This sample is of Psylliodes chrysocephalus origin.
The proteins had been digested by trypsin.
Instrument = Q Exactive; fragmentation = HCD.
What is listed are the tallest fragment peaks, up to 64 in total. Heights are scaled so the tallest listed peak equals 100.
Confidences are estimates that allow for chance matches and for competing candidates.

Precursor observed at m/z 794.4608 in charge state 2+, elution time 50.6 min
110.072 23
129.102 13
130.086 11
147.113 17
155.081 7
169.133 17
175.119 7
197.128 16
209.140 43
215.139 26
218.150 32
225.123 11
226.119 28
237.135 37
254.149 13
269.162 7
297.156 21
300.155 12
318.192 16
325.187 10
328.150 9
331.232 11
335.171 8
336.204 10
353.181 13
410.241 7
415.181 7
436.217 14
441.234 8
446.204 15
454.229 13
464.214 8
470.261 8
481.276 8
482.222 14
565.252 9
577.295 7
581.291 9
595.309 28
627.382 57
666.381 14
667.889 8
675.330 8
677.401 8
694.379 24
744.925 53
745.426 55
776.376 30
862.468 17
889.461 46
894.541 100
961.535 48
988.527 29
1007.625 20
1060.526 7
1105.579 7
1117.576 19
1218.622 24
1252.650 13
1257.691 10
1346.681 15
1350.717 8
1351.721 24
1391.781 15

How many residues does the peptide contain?
A total of 17 residues.

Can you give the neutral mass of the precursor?
From (m/z − 1.00728) × 2 we get 1586.907 Da.

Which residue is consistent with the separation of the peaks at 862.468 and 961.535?
Gap 99.067: valine (V), residue mass 99.068.

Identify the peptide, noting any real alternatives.
VPGPTELPAVPAGAIAK, very strong, 99%

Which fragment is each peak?
147.113 (y1 +K) | 218.150 (y2 +A) | 331.232 (y3 +I) | 627.382 (y7) | 894.541 (y10 +PAV) | 1007.625 (y11 +L) | 667.889 (y14^2 +PTE) | 1391.781 (y15 +G) | 744.925 (y16^2 +P) | 197.128 (b2 +VP) | 254.149 (b3 +G) | 581.291 (b6 +PTE) | 694.379 (b7 +L) | 862.468 (b9 +PA) | 961.535 (b10 +V) | 1257.691 (b14) | 129.102 (y1-H2O) | 130.086 (y1-NH3) | 169.133 (a2) | 666.381 (a7) | 226.119 (int(PAG)) | 297.156 (int(PAGA)) | 325.187 (int(VPAG)) | 328.150 (int(PTE)) | 353.181 (int(PGPT)) | 410.241 (int(PAGAI)) | 441.234 (int(PTEL)) | 481.276 (int(PAGAIA)) | 482.222 (int(PGPTE)) | 595.309 (int(PGPTEL)) | 745.426 (y16^2 iso1)

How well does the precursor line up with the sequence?
m/z (calc) = 794.4589; error = +2.4 ppm.

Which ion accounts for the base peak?
Assignment for m/z 894.541: y10, i.e. the last 10 residues (PAVPAGAIAK), charge 1+.

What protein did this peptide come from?
Charged multivesicular body protein 4b (PSYICH_LOCUS11995, A0A9P0D8J9), residues 180 to 196.